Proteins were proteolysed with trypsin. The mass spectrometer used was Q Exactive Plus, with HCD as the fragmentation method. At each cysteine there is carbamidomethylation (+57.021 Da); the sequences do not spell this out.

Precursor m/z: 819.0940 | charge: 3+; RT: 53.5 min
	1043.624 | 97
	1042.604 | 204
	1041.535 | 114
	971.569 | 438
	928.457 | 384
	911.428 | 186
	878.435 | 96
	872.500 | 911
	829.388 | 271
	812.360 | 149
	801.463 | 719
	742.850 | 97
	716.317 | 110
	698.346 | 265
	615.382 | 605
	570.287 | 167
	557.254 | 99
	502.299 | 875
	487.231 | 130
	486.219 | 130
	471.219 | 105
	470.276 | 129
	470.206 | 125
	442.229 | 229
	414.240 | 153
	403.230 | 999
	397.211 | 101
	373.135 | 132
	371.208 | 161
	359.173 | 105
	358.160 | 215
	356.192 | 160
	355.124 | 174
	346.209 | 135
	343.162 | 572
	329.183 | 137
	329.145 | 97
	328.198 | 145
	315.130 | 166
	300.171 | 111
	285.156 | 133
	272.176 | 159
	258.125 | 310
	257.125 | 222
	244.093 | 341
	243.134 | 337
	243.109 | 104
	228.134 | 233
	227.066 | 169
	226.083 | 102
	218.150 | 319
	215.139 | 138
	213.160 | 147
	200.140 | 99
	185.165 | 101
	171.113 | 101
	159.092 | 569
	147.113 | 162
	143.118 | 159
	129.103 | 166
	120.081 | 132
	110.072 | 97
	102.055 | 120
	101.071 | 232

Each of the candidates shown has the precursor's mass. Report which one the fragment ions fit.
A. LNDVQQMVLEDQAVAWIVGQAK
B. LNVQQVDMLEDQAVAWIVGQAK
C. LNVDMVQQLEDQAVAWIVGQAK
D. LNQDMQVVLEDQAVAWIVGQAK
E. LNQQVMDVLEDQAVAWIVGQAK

A, i.e. LNDVQQMVLEDQAVAWIVGQAK. Matching b and y ions: 18 for A, 13 for B, 14 for C, 16 for D and 15 for E.

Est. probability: 99%
Identified fragments:
- imm(Q), 101.071
- imm(E), 102.055
- y1-H2O, 129.103
- AV-CO internal, 143.118
- y1, 147.113
- imm(W), 159.092
- AV internal, 171.113
- VL-CO internal, 185.165
- a2, 200.140
- VL internal, 213.160
- LE-CO internal, 215.139
- y2, 218.150
- b2, 228.134
- LE internal, 243.134
- DQ internal, 244.093
- QQ internal, 257.125
- AW internal, 258.125
- WI-CO internal, 272.176
- VGQ internal, 285.156
- WI internal, 300.171
- DQA internal, 315.130
- y3-H2O, 328.198
- NDV internal, 329.145
- y3-NH3, 329.183
- b3, 343.162
- y3, 346.209
- EDQ-H2O internal, 355.124
- VQQ internal, 356.192
- LED internal, 358.160
- QMV internal, 359.173
- AWI internal, 371.208
- EDQ internal, 373.135
- y4, 403.230
- b4, 442.229
- VAWI internal, 470.276
- DVQQ internal, 471.219
- LEDQ internal, 486.219
- VQQM internal, 487.231
- y5, 502.299
- b5, 570.287
- y6, 615.382
- b6, 698.346
- y7, 801.463
- b7-NH3, 812.360
- b7, 829.388
- y8, 872.500
- b8-NH3, 911.428
- b8, 928.457
- y9, 971.569
- b9, 1041.535
- y10, 1042.604